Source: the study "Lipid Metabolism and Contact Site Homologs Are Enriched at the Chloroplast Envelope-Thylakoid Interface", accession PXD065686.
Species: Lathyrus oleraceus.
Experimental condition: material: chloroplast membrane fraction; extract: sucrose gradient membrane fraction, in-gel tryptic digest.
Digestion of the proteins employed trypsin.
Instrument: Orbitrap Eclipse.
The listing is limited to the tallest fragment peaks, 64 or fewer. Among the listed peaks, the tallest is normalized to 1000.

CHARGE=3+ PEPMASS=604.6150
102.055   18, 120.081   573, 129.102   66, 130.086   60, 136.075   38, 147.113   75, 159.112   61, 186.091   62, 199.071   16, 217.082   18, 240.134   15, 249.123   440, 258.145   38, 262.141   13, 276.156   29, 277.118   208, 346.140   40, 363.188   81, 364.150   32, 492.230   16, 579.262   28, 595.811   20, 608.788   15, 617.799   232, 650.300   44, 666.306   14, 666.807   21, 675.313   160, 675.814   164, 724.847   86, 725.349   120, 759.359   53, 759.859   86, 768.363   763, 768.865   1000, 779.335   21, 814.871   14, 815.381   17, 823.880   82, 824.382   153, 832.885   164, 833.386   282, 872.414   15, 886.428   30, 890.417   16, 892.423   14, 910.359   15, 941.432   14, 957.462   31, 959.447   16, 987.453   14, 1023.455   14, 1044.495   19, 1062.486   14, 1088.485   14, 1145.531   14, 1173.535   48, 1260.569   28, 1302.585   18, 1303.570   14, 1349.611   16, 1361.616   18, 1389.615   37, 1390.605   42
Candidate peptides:
1) FESVDGERLEASESEK: firm, 99%
Modifications: none
Chemical formula: C75H118N20O32
Intensity explained: 89%
Measured neutral mass: 1810.823 Da
What each peak is: y14^2 M+1 768.865; y14^2 768.363; F immonium 120.081; a2 249.123; y15^2 M+1 833.386; y11^2 617.799; b2 277.118; y12^2 M+1 675.814; y15^2 832.885; y12^2 675.313; y15-H2O^2 M+1 824.382; y13^2 M+1 725.349; y14-H2O^2 M+1 759.859; y13^2 724.847; y15-H2O^2 823.880; y3 363.188; y1 147.113; y1-H2O 129.102; y1-NH3 130.086; y14-H2O^2 759.359; y6 650.300; b3-H2O 346.140; y2-H2O 258.145; b3 364.150; y2 276.156; y5 579.262; y7 779.335; y12-H2O^2 M+1 666.807; internal ES 217.082; b12-H2O 1302.585; E immonium 102.055; internal ES-H2O 199.071; y4 492.230; y12 1349.611; y12-H2O^2 666.306; b12-NH3 1303.570; y8 892.423